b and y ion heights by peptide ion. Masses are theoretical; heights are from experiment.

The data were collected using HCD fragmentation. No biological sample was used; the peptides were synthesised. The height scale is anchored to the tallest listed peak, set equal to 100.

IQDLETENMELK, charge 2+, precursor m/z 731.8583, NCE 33
peak_mz = 147.113 intensity = 13 ion = y1
peak_mz = 242.150 intensity = 61 ion = b2
peak_mz = 260.197 intensity = 19 ion = y2
peak_mz = 357.177 intensity = 79 ion = b3
peak_mz = 389.239 intensity = 13 ion = y3
peak_mz = 432.710 intensity = 1 ion = y7++
peak_mz = 470.261 intensity = 4 ion = b4
peak_mz = 520.280 intensity = 14 ion = y4
peak_mz = 599.304 intensity = 2 ion = b5
peak_mz = 634.323 intensity = 25 ion = y5
peak_mz = 675.316 intensity = 2 ion = y11++
peak_mz = 763.365 intensity = 18 ion = y6
peak_mz = 864.413 intensity = 56 ion = y7
peak_mz = 993.456 intensity = 50 ion = y8
peak_mz = 1074.477 intensity = 1 ion = b9
peak_mz = 1106.540 intensity = 32 ion = y9
peak_mz = 1221.567 intensity = 100 ion = y10
peak_mz = 1349.625 intensity = 5 ion = y11

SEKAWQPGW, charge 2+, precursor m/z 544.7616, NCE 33
peak_mz = 205.097 intensity = 26 ion = y1
peak_mz = 217.082 intensity = 7 ion = b2
peak_mz = 262.119 intensity = 34 ion = y2
peak_mz = 301.650 intensity = 1 ion = b5++
peak_mz = 345.177 intensity = 4 ion = b3
peak_mz = 359.171 intensity = 100 ion = y3
peak_mz = 365.680 intensity = 4 ion = b6++
peak_mz = 414.206 intensity = 1 ion = b7++
peak_mz = 416.214 intensity = 17 ion = b4
peak_mz = 442.717 intensity = 1 ion = b8++
peak_mz = 487.230 intensity = 2 ion = y4
peak_mz = 602.293 intensity = 9 ion = b5
peak_mz = 730.352 intensity = 16 ion = b6
peak_mz = 827.405 intensity = 1 ion = b7
peak_mz = 872.441 intensity = 4 ion = y7
peak_mz = 884.426 intensity = 4 ion = b8

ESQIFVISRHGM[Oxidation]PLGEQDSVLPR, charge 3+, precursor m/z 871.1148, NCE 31
peak_mz = 175.119 intensity = 8 ion = y1
peak_mz = 217.082 intensity = 6 ion = b2
peak_mz = 272.172 intensity = 16 ion = y2
peak_mz = 345.140 intensity = 88 ion = b3
peak_mz = 385.256 intensity = 6 ion = y3
peak_mz = 458.225 intensity = 32 ion = b4
peak_mz = 484.324 intensity = 3 ion = y4
peak_mz = 557.299 intensity = 3 ion = y10++
peak_mz = 571.356 intensity = 54 ion = y5
peak_mz = 599.322 intensity = 3 ion = b10++
peak_mz = 605.293 intensity = 12 ion = b5
peak_mz = 605.825 intensity = 29 ion = y11++
peak_mz = 627.833 intensity = 8 ion = b11++
peak_mz = 686.383 intensity = 12 ion = y6
peak_mz = 701.351 intensity = 20 ion = b12++
peak_mz = 704.361 intensity = 8 ion = b6
peak_mz = 776.383 intensity = 7 ion = y14++
peak_mz = 806.419 intensity = 9 ion = b14++
peak_mz = 814.442 intensity = 17 ion = y7
peak_mz = 854.433 intensity = 12 ion = y15++
peak_mz = 897.949 intensity = 45 ion = y16++
peak_mz = 899.451 intensity = 7 ion = b16++
peak_mz = 943.484 intensity = 7 ion = y8
peak_mz = 954.491 intensity = 63 ion = y17++
peak_mz = 1000.506 intensity = 35 ion = y9
peak_mz = 1004.026 intensity = 64 ion = y18++
peak_mz = 1020.994 intensity = 3 ion = b18++
peak_mz = 1060.579 intensity = 6 ion = b9
peak_mz = 1077.560 intensity = 100 ion = y19++
peak_mz = 1113.590 intensity = 6 ion = y10
peak_mz = 1134.102 intensity = 24 ion = y20++
peak_mz = 1197.637 intensity = 5 ion = b10
peak_mz = 1210.643 intensity = 38 ion = y11
peak_mz = 1254.659 intensity = 3 ion = b11
peak_mz = 1401.694 intensity = 6 ion = b12

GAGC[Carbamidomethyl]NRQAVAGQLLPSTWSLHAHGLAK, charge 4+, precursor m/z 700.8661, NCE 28
peak_mz = 129.066 intensity = 4 ion = b2
peak_mz = 147.113 intensity = 4 ion = y1
peak_mz = 186.087 intensity = 7 ion = b3
peak_mz = 218.150 intensity = 2 ion = y2
peak_mz = 388.255 intensity = 4 ion = y4
peak_mz = 408.182 intensity = 12 ion = b8++
peak_mz = 457.717 intensity = 13 ion = b9++
peak_mz = 468.918 intensity = 8 ion = y13+++
peak_mz = 493.235 intensity = 6 ion = b10++
peak_mz = 506.612 intensity = 3 ion = y14+++
peak_mz = 521.746 intensity = 5 ion = b11++
peak_mz = 525.314 intensity = 4 ion = y5
peak_mz = 585.775 intensity = 14 ion = b12++
peak_mz = 596.352 intensity = 3 ion = y6
peak_mz = 610.830 intensity = 4 ion = y11++
peak_mz = 642.317 intensity = 20 ion = b13++
peak_mz = 654.346 intensity = 6 ion = y12++
peak_mz = 698.859 intensity = 4 ion = b14++
peak_mz = 702.873 intensity = 100 ion = y13++
peak_mz = 733.410 intensity = 4 ion = y7
peak_mz = 759.415 intensity = 29 ion = y14++
peak_mz = 815.358 intensity = 11 ion = b8
peak_mz = 815.957 intensity = 18 ion = y15++
peak_mz = 872.459 intensity = 4 ion = y24+++
peak_mz = 879.986 intensity = 4 ion = y16++
peak_mz = 891.466 intensity = 3 ion = y25+++
peak_mz = 908.497 intensity = 13 ion = y17++
peak_mz = 914.426 intensity = 13 ion = b9
peak_mz = 933.526 intensity = 4 ion = y9
peak_mz = 944.015 intensity = 9 ion = y18++
peak_mz = 985.463 intensity = 6 ion = b10
peak_mz = 1042.485 intensity = 5 ion = b11
peak_mz = 1170.543 intensity = 3 ion = b12
peak_mz = 1404.738 intensity = 11 ion = y13

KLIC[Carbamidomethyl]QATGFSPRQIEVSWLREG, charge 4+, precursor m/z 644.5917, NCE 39
peak_mz = 181.095 intensity = 9 ion = y3++
peak_mz = 242.186 intensity = 33 ion = b2
peak_mz = 355.270 intensity = 26 ion = b3
peak_mz = 361.183 intensity = 28 ion = y3
peak_mz = 474.267 intensity = 87 ion = y4
peak_mz = 515.301 intensity = 30 ion = b4
peak_mz = 643.360 intensity = 28 ion = b5
peak_mz = 660.346 intensity = 69 ion = y5
peak_mz = 714.397 intensity = 19 ion = b6
peak_mz = 735.397 intensity = 42 ion = y12++
peak_mz = 744.393 intensity = 28 ion = b13++
peak_mz = 747.378 intensity = 100 ion = y6
peak_mz = 778.913 intensity = 19 ion = y13++
peak_mz = 815.444 intensity = 18 ion = b7
peak_mz = 846.447 intensity = 52 ion = y7
peak_mz = 852.447 intensity = 16 ion = y14++
peak_mz = 872.466 intensity = 20 ion = b8
peak_mz = 880.958 intensity = 35 ion = y15++
peak_mz = 931.481 intensity = 32 ion = y16++
peak_mz = 975.489 intensity = 21 ion = y8

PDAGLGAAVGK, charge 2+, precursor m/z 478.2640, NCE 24
peak_mz = 147.113 intensity = 20 ion = y1
peak_mz = 204.134 intensity = 39 ion = y2
peak_mz = 213.087 intensity = 87 ion = b2
peak_mz = 284.124 intensity = 39 ion = b3
peak_mz = 303.203 intensity = 12 ion = y3
peak_mz = 341.146 intensity = 18 ion = b4
peak_mz = 374.240 intensity = 8 ion = y4
peak_mz = 445.277 intensity = 8 ion = y5
peak_mz = 454.230 intensity = 26 ion = b5
peak_mz = 502.298 intensity = 75 ion = y6
peak_mz = 582.288 intensity = 6 ion = b7
peak_mz = 615.382 intensity = 19 ion = y7
peak_mz = 653.325 intensity = 19 ion = b8
peak_mz = 672.404 intensity = 48 ion = y8
peak_mz = 743.441 intensity = 100 ion = y9
peak_mz = 752.394 intensity = 16 ion = b9
peak_mz = 809.415 intensity = 7 ion = b10
peak_mz = 858.468 intensity = 82 ion = y10

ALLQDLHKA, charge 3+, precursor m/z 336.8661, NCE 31
peak_mz = 185.128 intensity = 29 ion = b2
peak_mz = 218.150 intensity = 74 ion = y2
peak_mz = 355.209 intensity = 100 ion = y3
peak_mz = 468.293 intensity = 18 ion = y4
peak_mz = 583.320 intensity = 40 ion = y5
peak_mz = 711.378 intensity = 33 ion = y6

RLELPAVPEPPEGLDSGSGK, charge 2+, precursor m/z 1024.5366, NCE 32
peak_mz = 147.113 intensity = 6 ion = y1
peak_mz = 204.134 intensity = 14 ion = y2
peak_mz = 270.192 intensity = 3 ion = b2
peak_mz = 291.166 intensity = 14 ion = y3
peak_mz = 348.188 intensity = 14 ion = y4
peak_mz = 399.235 intensity = 14 ion = b3
peak_mz = 435.220 intensity = 33 ion = y5
peak_mz = 512.319 intensity = 13 ion = b4
peak_mz = 550.247 intensity = 17 ion = y6
peak_mz = 680.409 intensity = 20 ion = b6
peak_mz = 693.375 intensity = 2 ion = b13++
peak_mz = 720.352 intensity = 23 ion = y8
peak_mz = 720.354 intensity = 23 ion = y15++
peak_mz = 779.477 intensity = 86 ion = b7
peak_mz = 849.395 intensity = 4 ion = y9
peak_mz = 876.530 intensity = 3 ion = b8
peak_mz = 946.448 intensity = 16 ion = y10
peak_mz = 1005.573 intensity = 87 ion = b9
peak_mz = 1043.500 intensity = 100 ion = y11
peak_mz = 1102.625 intensity = 6 ion = b10
peak_mz = 1172.543 intensity = 2 ion = y12
peak_mz = 1269.596 intensity = 36 ion = y13
peak_mz = 1328.721 intensity = 11 ion = b12
peak_mz = 1368.664 intensity = 4 ion = y14
peak_mz = 1385.742 intensity = 6 ion = b13
peak_mz = 1498.826 intensity = 6 ion = b14
peak_mz = 1536.754 intensity = 5 ion = y16
peak_mz = 1613.853 intensity = 18 ion = b15
peak_mz = 1700.885 intensity = 3 ion = b16
peak_mz = 1757.907 intensity = 2 ion = b17

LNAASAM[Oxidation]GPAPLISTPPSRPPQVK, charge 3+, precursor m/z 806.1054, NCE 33
peak_mz = 147.113 intensity = 4 ion = y1
peak_mz = 228.134 intensity = 60 ion = b2
peak_mz = 246.181 intensity = 3 ion = y2
peak_mz = 299.171 intensity = 58 ion = b3
peak_mz = 370.208 intensity = 9 ion = b4
peak_mz = 454.769 intensity = 6 ion = y8++
peak_mz = 457.241 intensity = 4 ion = b5
peak_mz = 471.293 intensity = 1 ion = y4
peak_mz = 503.296 intensity = 45 ion = y9++
peak_mz = 528.278 intensity = 4 ion = b6
peak_mz = 553.819 intensity = 4 ion = y10++
peak_mz = 568.345 intensity = 17 ion = y5
peak_mz = 597.336 intensity = 3 ion = y11++
peak_mz = 653.878 intensity = 3 ion = y12++
peak_mz = 675.313 intensity = 4 ion = b7
peak_mz = 724.446 intensity = 2 ion = y6
peak_mz = 732.334 intensity = 3 ion = b8
peak_mz = 758.946 intensity = 24 ion = y14++
peak_mz = 794.464 intensity = 1 ion = y15++
peak_mz = 811.478 intensity = 2 ion = y7
peak_mz = 842.991 intensity = 10 ion = y16++
peak_mz = 871.502 intensity = 17 ion = y17++
peak_mz = 900.424 intensity = 10 ion = b10
peak_mz = 908.531 intensity = 19 ion = y8
peak_mz = 945.019 intensity = 9 ion = y18++
peak_mz = 980.538 intensity = 5 ion = y19++
peak_mz = 997.477 intensity = 1 ion = b11
peak_mz = 1005.584 intensity = 100 ion = y9
peak_mz = 1024.054 intensity = 9 ion = y20++
peak_mz = 1059.572 intensity = 3 ion = y21++
peak_mz = 1095.091 intensity = 2 ion = y22++
peak_mz = 1106.632 intensity = 15 ion = y10
peak_mz = 1110.561 intensity = 4 ion = b12
peak_mz = 1193.664 intensity = 41 ion = y11
peak_mz = 1306.748 intensity = 14 ion = y12
peak_mz = 1419.832 intensity = 3 ion = y13
peak_mz = 1516.885 intensity = 17 ion = y14
peak_mz = 1587.922 intensity = 1 ion = y15
peak_mz = 1741.996 intensity = 1 ion = y17

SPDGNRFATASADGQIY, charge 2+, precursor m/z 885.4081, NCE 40
peak_mz = 182.081 intensity = 68 ion = y1
peak_mz = 185.092 intensity = 49 ion = b2
peak_mz = 295.165 intensity = 42 ion = y2
peak_mz = 300.119 intensity = 37 ion = b3
peak_mz = 357.140 intensity = 11 ion = b4
peak_mz = 423.199 intensity = 15 ion = b8++
peak_mz = 471.183 intensity = 11 ion = b5
peak_mz = 473.723 intensity = 33 ion = b9++
peak_mz = 509.241 intensity = 36 ion = b10++
peak_mz = 552.757 intensity = 13 ion = b11++
peak_mz = 627.284 intensity = 71 ion = b6
peak_mz = 645.789 intensity = 9 ion = b13++
peak_mz = 738.329 intensity = 8 ion = b15++
peak_mz = 774.353 intensity = 34 ion = b7
peak_mz = 845.390 intensity = 60 ion = b8
peak_mz = 946.438 intensity = 54 ion = b9
peak_mz = 1017.475 intensity = 75 ion = b10
peak_mz = 1104.507 intensity = 50 ion = b11
peak_mz = 1175.544 intensity = 30 ion = b12
peak_mz = 1290.571 intensity = 100 ion = b13
peak_mz = 1347.592 intensity = 54 ion = b14
peak_mz = 1475.651 intensity = 21 ion = b15